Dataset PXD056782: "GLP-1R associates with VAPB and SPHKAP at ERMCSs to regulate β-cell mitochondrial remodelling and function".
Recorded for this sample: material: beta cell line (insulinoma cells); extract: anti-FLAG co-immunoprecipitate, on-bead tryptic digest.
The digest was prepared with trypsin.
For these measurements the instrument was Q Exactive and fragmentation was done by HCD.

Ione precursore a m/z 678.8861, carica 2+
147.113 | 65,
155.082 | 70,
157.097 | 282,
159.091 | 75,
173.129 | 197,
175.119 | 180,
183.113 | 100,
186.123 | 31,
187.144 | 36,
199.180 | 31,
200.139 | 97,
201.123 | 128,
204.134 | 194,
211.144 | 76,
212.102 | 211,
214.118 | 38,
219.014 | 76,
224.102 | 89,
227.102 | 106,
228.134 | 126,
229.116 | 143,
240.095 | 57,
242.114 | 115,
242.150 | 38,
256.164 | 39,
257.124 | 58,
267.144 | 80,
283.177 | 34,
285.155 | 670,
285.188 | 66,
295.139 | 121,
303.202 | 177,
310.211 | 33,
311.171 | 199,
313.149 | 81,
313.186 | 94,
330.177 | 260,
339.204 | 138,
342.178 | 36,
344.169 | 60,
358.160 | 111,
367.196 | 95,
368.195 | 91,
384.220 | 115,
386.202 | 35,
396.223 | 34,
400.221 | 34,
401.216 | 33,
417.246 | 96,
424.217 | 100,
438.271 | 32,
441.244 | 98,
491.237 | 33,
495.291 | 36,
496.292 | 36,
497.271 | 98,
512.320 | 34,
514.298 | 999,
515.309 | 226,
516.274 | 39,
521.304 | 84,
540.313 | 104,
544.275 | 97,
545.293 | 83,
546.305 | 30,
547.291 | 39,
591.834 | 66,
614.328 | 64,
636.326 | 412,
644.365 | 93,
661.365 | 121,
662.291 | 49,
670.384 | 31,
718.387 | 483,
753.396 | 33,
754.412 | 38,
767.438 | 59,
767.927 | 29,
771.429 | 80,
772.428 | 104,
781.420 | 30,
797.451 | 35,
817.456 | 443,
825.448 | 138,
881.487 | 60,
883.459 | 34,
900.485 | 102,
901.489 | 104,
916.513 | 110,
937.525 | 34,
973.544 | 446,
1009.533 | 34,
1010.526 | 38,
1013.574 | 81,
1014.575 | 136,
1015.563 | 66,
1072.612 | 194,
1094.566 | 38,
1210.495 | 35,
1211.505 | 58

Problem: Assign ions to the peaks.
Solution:
mz,ion
514.298,y5
285.155,b3
718.387,y7
973.544,y10
817.456,y8
157.097,b2
212.102,internal-PN
311.171,internal-PNV
204.134,y2
1072.612,y11
303.202,y3
228.134,internal-VQ
661.365,y6
384.220,b4
540.313,b6
424.217,b5-NH3
497.271,y5-NH3
441.244,b5
200.139,internal-VQ-CO
417.246,y4
367.196,b4-NH3
313.186,internal-GVVG
368.195,internal-PNVG
267.144,b3-H2O
147.113,y1
256.164,internal-VGV
214.118,internal-NV
400.221,y4-NH3
512.320,a6
401.216,internal-VGFP
186.123,y2-H2O

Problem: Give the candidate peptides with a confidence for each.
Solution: GVQVGVVGFPNVGK - near certain

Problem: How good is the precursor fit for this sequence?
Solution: Against the calculated m/z of 678.8853, the error is +1.1 ppm.

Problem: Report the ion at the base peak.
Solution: m/z 514.298 corresponds to y5, i.e. the last 5 residues (PNVGK), charge 1+.

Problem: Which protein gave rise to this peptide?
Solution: Guanine nucleotide-binding protein-like 3 (Gnl3, Q811S9), residues 249 to 262.